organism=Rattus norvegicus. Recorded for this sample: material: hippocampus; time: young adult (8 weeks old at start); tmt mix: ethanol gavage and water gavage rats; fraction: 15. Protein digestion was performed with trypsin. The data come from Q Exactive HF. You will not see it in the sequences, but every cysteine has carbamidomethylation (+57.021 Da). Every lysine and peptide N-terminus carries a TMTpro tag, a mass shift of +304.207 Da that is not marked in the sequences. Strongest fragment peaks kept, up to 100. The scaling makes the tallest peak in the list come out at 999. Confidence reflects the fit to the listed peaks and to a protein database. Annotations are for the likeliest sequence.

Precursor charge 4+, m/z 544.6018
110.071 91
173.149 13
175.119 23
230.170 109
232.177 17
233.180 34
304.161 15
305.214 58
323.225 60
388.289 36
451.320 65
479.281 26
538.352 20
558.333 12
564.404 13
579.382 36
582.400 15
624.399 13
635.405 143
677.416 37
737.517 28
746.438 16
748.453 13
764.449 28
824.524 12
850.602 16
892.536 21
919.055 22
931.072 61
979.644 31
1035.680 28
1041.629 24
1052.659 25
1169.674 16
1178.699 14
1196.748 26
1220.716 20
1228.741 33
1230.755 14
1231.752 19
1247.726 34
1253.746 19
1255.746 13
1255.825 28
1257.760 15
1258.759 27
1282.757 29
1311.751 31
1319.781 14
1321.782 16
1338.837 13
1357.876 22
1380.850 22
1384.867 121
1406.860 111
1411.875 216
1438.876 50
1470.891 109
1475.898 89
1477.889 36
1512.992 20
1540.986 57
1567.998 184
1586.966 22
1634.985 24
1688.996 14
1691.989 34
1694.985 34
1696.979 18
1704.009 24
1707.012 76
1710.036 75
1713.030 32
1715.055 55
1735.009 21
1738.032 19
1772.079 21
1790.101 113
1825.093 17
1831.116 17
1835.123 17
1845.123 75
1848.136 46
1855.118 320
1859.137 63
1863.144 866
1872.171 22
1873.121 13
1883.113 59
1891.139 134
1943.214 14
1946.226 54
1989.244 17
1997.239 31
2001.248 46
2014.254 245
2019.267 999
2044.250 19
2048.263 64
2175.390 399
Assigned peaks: y1 451.32, y2 538.35, y3 635.41, y4 764.45, y5 1196.75, y7 1438.88, b1 737.52, b2 850.60, b3 979.64, b5 1540.99, y4-H2O 746.44, a5 1512.99, precursor 2175.39, tag ion 305.21
Proposed sequence: KLEKEPSK (very likely)
Calculated monoisotopic mass: 2174.3781 Da | Precursor mass error: +0.0 ppm | Matched intensity: 14% | Bond coverage: 7 of 7 | Organism: Rattus norvegicus